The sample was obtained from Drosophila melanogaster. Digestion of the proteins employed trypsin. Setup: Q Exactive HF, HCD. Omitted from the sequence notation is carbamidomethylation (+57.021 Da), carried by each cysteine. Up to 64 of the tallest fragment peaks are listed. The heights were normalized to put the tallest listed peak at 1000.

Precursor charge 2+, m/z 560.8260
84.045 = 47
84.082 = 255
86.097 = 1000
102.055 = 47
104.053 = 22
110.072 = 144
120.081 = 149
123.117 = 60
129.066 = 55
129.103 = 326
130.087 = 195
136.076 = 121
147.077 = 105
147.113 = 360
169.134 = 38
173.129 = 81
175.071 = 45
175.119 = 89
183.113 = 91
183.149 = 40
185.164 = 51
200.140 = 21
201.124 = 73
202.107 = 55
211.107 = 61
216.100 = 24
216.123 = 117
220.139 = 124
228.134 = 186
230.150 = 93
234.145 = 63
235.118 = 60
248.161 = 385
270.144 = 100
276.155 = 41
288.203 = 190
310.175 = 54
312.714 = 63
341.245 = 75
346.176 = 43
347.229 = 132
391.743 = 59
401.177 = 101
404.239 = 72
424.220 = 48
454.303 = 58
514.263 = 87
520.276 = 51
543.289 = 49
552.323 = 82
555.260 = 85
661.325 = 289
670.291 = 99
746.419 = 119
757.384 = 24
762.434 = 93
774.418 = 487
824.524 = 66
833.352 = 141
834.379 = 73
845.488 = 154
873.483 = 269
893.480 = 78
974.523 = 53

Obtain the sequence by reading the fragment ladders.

The neutral mass of the precursor (m/z 560.8260, 2+) is 1119.637 Da.

y series, reading in from the C-terminus, initial value water plus a proton (19.018):
y1 147.113: +128.095 = K
y2 248.161: +101.048 = T
y3 347.229: +99.068 = V
From the last y ion up to MH+: 773.42 = an unresolved gap

The b ions, taken from the N-terminus, build up from a proton (1.007):
b(n) 401.177: +400.170 = an unresolved gap
b(n) 514.263: +113.086 = L/I
b(n) 661.325: +147.062 = F
b(n) 774.418: +113.093 = L/I
b(n) 873.483: +99.065 = V
b(n) 974.523: +101.040 = T
MH+ less water exceeds the last b ion by 128.11, corresponding to K

The steps fix [400.170 Da]LFLVTK, where a mass stands for residues that they leave open. Leu and Ile weigh the same, so both are written L.

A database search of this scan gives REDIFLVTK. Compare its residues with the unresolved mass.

400.170 = RED (calculated 400.171)
The whole peptide comes to 1119.629 Da, against 1119.637 measured.

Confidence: high, 90%
What each peak is:
ion	m/z
L/I immonium	86.097
b6	774.418
y2	248.161
y1	147.113
y1-H2O	129.103
b5	661.325
b7	873.483
K-NH3 immonium	84.082
y1-NH3	130.087
a7	845.488
F immonium	120.081
y3	347.229
a6	746.419
b3	401.177
y2-H2O	230.150
internal-VT-H2O	183.113
b4	514.263
internal-VT-CO	173.129
internal-VT	201.124
b8	974.523
E immonium	102.055
E-H2O immonium	84.045
b6-NH3	757.384